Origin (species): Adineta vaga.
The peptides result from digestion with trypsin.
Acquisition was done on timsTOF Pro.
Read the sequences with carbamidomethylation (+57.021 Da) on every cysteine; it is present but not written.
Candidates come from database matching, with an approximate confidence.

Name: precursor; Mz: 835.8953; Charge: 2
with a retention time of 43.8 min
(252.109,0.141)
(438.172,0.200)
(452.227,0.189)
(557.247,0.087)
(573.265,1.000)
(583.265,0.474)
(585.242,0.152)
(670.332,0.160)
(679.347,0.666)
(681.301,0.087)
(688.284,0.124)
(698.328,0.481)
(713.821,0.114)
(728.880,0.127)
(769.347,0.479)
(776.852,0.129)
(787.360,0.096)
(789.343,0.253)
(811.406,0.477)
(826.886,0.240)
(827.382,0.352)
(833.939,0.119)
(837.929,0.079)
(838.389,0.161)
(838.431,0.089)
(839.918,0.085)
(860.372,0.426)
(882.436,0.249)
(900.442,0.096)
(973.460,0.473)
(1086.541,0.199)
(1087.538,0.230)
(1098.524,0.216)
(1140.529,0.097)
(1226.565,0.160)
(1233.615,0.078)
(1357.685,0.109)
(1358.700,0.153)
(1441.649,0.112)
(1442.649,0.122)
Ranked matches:
* HNADFIIATDPDADR - 0.99
Modifications: none; Elemental formula: C71H107N21O26; Theoretical neutral mass: 1669.7696 Da; Precursor error: +3.8 ppm; Bond coverage: 8 of 14; Precursor neutral mass: 1669.776 Da; Residues the ladder does not order: H1-N2, A3-D4, P11-R15
Ion assignments:
ion	m/z
y5+	573.265
b6+	698.328
b7+	811.406
y9+	973.460
y8+	860.372
parent-NH3++	827.382
y7+	789.343
b8+	882.436
parent-H2O++	826.886
y10+ 13C	1087.538
b10+	1098.524
b4+	438.172
y10+	1086.541
a6+	670.332
b5+	585.242
b2+	252.109
y6+	688.284
b6-NH3+	681.301
a5+	557.247
y11+	1233.615